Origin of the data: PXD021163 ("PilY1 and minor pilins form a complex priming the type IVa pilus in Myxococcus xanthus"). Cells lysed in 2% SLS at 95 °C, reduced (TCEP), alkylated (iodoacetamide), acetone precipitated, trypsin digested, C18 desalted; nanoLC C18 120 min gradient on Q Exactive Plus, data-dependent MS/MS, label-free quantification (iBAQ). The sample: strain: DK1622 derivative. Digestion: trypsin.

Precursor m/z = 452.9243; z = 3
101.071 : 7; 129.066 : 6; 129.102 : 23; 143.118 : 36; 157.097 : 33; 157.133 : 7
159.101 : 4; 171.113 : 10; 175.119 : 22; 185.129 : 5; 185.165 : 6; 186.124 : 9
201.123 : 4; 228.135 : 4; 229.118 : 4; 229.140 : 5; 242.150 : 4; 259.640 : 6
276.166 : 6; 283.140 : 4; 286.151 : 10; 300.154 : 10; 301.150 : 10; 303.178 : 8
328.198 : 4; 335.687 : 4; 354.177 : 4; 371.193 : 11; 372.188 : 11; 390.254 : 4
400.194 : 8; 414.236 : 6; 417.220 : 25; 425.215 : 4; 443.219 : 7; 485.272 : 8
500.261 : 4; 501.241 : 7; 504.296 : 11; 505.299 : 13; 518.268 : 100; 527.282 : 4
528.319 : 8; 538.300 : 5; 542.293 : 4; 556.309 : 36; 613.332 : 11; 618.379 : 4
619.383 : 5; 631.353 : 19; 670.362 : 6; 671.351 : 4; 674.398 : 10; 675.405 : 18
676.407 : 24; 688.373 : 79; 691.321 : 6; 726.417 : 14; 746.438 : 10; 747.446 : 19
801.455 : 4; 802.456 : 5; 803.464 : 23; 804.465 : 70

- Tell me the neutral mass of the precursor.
  1355.751 Da. Working: subtract the proton mass 1.00728 from the m/z, then multiply by 3.

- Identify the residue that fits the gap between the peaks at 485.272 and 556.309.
  Spacing 71.037 -> alanine (A), residue mass 71.037.

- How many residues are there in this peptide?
  Residue count: 13.

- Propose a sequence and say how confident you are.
  1. GKDIAAIGITNQR: 99%

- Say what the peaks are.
  y1: 175.119
y2: 303.178
y3: 417.220
y4: 518.268
y4++: 259.640
y5: 631.353
y6: 688.373
y7: 801.455
b2: 186.124
b3: 301.150
b4: 414.236
b5: 485.272
b6: 556.309
b8: 726.417
y2-NH3: 286.151
y3-NH3: 400.194
y4-H2O: 500.261
y4-NH3: 501.241
y6-H2O: 670.362
y6-NH3: 671.351
y6-H2O++: 335.687
b3-H2O: 283.140
b6-H2O: 538.300
internal IG-CO: 143.118
internal IA-CO: 157.133
internal IG: 171.113
internal IA: 185.129
internal DI-CO: 201.123
internal DI: 229.118
internal AIG: 242.150
internal DIA: 300.154
internal DIAA: 371.193
imm(Q): 101.071